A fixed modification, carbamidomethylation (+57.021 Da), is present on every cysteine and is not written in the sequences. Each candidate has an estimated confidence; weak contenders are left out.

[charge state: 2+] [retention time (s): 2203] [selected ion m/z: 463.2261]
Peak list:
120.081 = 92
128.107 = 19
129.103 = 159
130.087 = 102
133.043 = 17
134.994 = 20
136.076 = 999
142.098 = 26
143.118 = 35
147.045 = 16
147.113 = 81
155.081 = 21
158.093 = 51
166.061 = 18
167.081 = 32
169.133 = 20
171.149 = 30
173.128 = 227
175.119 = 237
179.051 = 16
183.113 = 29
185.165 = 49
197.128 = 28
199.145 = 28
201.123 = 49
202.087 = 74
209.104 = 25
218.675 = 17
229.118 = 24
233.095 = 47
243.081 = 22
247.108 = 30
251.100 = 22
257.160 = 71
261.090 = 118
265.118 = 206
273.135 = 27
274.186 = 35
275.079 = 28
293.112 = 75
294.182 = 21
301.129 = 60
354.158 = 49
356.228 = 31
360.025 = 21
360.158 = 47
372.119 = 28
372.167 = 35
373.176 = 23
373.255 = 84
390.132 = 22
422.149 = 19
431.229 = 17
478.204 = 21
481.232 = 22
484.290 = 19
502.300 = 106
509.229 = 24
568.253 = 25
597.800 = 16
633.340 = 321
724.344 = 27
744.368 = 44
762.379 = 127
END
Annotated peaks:
136.076  imm(Y)
158.093  y1-NH3
171.149  internal VV-CO
175.119  y1
199.145  internal VV
201.123  internal EV-CO
229.118  internal EV
233.095  internal EM-CO
243.081  internal EM-H2O
257.160  y2-NH3
261.090  internal EM
265.118  a2
274.186  y2
293.112  b2
356.228  y3-NH3
360.158  internal MEV
372.119  internal EME-H2O
373.176  y6-NH3²⁺
373.255  y3
390.132  internal EME
484.290  y4-H2O
502.300  y4
633.340  y5
744.368  y6-H2O
762.379  y6
Assignment: YEMEVVR
Assignment confidence: 0.99
Mods: none
Formula: C40H64N10O13S
Calculated monoisotopic mass: 924.4375 Da
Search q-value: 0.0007
Protein match: Carbamoyl phosphate synthase large chain (carB, B4F2U1)
Protein positions: 216-222
Precursor neutral mass: 924.438 Da
Peptide ends: one end was not made by the enzyme
Order taken from the database: none

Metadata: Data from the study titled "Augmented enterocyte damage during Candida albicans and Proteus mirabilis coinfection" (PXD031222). Species listed for the study: Candida albicans and Proteus mirabilis HI4320. Sample conditions: strain: HI4320; medium: KBM cell culture medium; treatment: none (unconditioned medium); time: 5 h. The digest was prepared with trypsin. Run on Q Exactive HF.